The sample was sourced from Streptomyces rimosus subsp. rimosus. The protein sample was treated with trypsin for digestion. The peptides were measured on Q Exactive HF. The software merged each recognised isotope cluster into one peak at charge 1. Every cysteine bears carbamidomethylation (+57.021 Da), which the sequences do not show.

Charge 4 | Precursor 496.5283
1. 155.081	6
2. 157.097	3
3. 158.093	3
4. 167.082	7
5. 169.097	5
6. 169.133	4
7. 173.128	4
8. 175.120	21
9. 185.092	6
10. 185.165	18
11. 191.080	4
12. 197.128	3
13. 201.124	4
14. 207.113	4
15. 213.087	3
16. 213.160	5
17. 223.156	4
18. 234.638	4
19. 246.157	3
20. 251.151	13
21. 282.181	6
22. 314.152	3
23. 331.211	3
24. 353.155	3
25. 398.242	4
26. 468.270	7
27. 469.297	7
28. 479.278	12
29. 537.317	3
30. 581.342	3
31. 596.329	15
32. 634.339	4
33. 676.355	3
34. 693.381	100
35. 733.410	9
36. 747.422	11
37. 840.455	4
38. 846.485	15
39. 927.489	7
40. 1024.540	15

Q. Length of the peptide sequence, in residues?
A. A total of 19 residues.

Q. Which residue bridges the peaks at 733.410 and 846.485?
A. The difference is 113.075, which corresponds to leucine or isoleucine (L/I), residue mass 113.084.

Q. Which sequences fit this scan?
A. IVNTHPALLPSFPGAHGVR
Estimated probability: 0.99
Lower-ranked matches: none close

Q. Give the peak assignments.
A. y1 = 175.12, y3 = 331.21, y4 = 468.27, y4^2 = 234.64, y6 = 596.33, y7 = 693.38, y8 = 840.46, y9 = 927.49, y10 = 1024.54, b2 = 213.16, b7 = 733.41, b8 = 846.49, y1-NH3 = 158.09, y7-NH3 = 676.36, a2 = 185.17, internal-PG = 155.08, internal-GV = 157.10, internal-PS-H2O = 167.08, internal-PA = 169.10, internal-PS = 185.09, internal-PAL = 282.18

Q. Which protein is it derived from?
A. Phosphoribosylglycinamide formyltransferase (purN, A0ABY3Z0R5), residues 165 to 183.

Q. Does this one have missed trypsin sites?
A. None present.